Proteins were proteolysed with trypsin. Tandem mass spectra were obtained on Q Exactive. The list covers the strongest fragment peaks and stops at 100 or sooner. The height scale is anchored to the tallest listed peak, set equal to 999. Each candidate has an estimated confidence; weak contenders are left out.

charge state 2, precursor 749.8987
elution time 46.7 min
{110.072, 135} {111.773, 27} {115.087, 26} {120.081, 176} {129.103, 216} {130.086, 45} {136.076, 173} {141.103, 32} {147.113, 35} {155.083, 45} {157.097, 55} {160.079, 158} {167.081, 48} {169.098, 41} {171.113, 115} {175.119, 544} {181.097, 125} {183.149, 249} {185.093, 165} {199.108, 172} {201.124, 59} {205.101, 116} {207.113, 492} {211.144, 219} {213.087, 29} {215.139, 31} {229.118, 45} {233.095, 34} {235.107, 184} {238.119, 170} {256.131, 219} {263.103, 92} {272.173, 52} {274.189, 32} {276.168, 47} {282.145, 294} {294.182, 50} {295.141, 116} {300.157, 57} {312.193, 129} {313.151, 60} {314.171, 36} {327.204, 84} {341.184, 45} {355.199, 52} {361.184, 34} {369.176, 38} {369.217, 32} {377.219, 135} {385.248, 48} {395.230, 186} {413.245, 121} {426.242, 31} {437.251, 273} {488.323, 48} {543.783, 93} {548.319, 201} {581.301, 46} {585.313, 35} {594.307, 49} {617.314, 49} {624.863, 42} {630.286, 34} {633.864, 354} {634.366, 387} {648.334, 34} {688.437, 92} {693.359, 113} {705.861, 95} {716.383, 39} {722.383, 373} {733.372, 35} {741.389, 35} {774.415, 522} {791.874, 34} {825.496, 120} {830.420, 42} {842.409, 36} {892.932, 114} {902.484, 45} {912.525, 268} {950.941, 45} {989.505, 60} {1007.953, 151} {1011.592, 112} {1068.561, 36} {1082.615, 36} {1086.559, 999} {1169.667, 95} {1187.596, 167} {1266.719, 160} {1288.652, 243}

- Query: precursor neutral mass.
  1497.783 Da, i.e. (m/z − 1.00728) × 2.

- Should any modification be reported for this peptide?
  No, there is none to report.

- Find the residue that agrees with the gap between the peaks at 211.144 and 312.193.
  With a residue mass of 101.048, threonine (T) matches the gap of 101.049.

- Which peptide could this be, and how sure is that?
  LPTTPSQPEPYLR
Reliability: 99%

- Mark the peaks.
  136.076 imm. Y; 175.119 y1; 183.149 a2; 211.144 b2; 282.145 int. PTT-H2O; 294.182 b3-H2O; 295.141 int. PSQ-H2O; 300.157 int. PTT; 312.193 b3; 313.151 int. PSQ; 395.230 b4-H2O; 543.783 y9²⁺; 548.319 y4; 594.307 y10²⁺; 693.359 y12²⁺; 741.389 precursor-NH3²⁺; 774.415 y6; 989.505 y8; 1086.559 y9; 1187.596 y10; 1288.652 y11

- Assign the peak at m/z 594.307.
  m/z 594.307: y10²⁺, the last 10 residues (TPSQPEPYLR), charge 2+.

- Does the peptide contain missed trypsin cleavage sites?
  None present.